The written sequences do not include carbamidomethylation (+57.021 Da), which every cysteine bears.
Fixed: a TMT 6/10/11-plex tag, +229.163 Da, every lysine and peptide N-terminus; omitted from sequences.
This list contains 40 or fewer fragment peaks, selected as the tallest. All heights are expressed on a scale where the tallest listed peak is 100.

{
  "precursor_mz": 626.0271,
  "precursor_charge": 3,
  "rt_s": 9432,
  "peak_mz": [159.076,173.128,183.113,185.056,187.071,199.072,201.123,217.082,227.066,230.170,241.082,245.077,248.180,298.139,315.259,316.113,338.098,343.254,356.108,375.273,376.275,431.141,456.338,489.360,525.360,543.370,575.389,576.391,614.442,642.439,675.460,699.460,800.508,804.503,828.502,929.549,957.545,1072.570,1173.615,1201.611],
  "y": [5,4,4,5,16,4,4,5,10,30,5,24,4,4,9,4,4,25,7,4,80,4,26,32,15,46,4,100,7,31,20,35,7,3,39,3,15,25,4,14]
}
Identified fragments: 376.275 y1, 489.360 y2, 576.391 y3, 675.460 y4, 804.503 y5, 343.254 b1, 456.338 b2, 543.370 b3, 642.439 b4, 699.460 b5, 828.502 b6, 957.545 b7, 1072.570 b8, 1201.611 b9, 525.360 b3-H2O, 315.259 a1, 614.442 a4, 800.508 a6, 929.549 a7, 1173.615 a9, 159.076 GE-CO internal, 173.128 LS-CO internal, 183.113 LS-H2O internal, 187.071 GE internal, 201.123 LS internal, 217.082 ED-CO internal, 227.066 ED-H2O internal, 245.077 ED internal, 316.113 GEE internal, 431.141 GEED internal, 230.170 intact tag
Ranked matches:
* ILSVGEEDEVSIK | confident
Precursor mass error: -0.6 ppm
Matched intensity: 94%
Bonds covered: 12 of 12
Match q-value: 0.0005
From protein: GDP-L-fucose synthase (GFUS, Q13630)
Protein positions: 241-253
Organism: Homo sapiens
Precursor neutral mass: 1875.059 Da
Specificity: one end was not made by the enzyme
Order not fixed by the main ion series: none

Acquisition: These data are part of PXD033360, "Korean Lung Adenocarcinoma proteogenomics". The biological source of the sample is Homo sapiens. Sample conditions: material: lung tissue; clinical group: never-smoker lung adenocarcinoma without EGFR or ALK alteration; extract: tryptic peptides, high-pH reversed-phase fraction, global proteome; fraction: 13. Digestion of the proteins employed trypsin. Acquired on Q Exactive with HCD.